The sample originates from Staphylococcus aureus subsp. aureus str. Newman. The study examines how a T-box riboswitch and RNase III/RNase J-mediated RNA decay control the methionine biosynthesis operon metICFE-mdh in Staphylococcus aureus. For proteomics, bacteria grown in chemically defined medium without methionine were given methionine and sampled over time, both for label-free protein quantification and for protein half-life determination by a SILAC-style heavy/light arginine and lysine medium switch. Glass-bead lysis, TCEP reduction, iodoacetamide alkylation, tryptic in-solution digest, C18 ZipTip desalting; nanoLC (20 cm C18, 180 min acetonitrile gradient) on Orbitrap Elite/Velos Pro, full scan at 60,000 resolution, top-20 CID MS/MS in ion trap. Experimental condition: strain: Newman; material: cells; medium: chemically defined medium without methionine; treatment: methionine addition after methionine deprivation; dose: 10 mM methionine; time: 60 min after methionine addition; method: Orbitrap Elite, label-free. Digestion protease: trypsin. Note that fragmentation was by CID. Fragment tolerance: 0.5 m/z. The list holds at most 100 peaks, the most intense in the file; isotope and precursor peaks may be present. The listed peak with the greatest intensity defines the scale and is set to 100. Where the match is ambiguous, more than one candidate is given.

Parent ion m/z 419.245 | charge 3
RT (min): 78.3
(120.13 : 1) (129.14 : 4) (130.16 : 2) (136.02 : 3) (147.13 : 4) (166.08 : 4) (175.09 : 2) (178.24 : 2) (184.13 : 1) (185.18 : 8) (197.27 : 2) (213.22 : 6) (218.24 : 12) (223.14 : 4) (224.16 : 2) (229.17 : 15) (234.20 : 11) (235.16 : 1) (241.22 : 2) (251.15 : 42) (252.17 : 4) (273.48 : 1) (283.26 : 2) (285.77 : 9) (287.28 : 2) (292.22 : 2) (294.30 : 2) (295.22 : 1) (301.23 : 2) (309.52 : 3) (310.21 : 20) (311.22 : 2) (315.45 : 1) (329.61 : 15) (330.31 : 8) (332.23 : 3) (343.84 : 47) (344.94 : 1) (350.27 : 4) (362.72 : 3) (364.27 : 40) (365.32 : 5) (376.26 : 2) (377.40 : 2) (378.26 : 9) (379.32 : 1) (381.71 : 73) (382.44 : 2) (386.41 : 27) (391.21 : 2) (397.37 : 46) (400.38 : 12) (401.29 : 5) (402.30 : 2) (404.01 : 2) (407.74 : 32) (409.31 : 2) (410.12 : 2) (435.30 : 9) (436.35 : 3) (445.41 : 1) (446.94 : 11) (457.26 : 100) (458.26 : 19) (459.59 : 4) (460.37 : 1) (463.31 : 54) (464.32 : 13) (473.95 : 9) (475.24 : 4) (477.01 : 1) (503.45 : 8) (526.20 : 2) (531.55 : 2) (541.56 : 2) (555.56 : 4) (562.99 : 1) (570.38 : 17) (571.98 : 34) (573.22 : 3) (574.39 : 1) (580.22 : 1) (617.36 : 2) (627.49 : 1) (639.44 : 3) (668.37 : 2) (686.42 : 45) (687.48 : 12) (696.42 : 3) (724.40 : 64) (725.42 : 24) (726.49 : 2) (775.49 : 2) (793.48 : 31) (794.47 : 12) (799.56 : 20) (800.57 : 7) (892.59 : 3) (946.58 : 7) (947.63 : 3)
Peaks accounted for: 147.13 y1 +K, 310.21 y2 +Y, 457.26 y3 +F, 229.17 y3^2, 570.38 y4 +I, 285.77 y4^2, 696.42 y6 +S(-h2o)G, 793.48 y7 +P, 397.37 y7^2, 892.59 y8 +V, 446.94 y8^2, 503.45 y9^2 +L, 571.98 y10^2 +H, 381.71 y10^3, 251.15 b2 +LH, 364.27 b3 +L, 463.31 b4 +V, 686.42 b7 +PS(-h2o)G, 343.84 b7^2, 799.56 b8 +I, 400.38 b8^2, 946.58 b9 +F, 473.95 b9^2, 555.56 b10^2 +Y, 129.14 y1-H2O, 292.22 y2-H2O, 668.37 b7-H2O, 223.14 a2, 435.30 a4, 136.02 imm. Y, 365.32 b3+i, 458.26 y3+i, 464.32 b4+i, 687.48 b7+i, 794.47 y7+i, 800.57 b8+i, 947.63 b9+i
Match: LHLVPS(-h2o)GIFYK
Certainty: 0.90
Lower-ranked matches: none
PTMs: dehydration on S6
Molecular formula: C63H94N14O13
Calculated mass: 1254.7125 Da
Matched intensity: 70%
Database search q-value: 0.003
Species: Staphylococcus aureus
Neutral mass: 1254.713 Da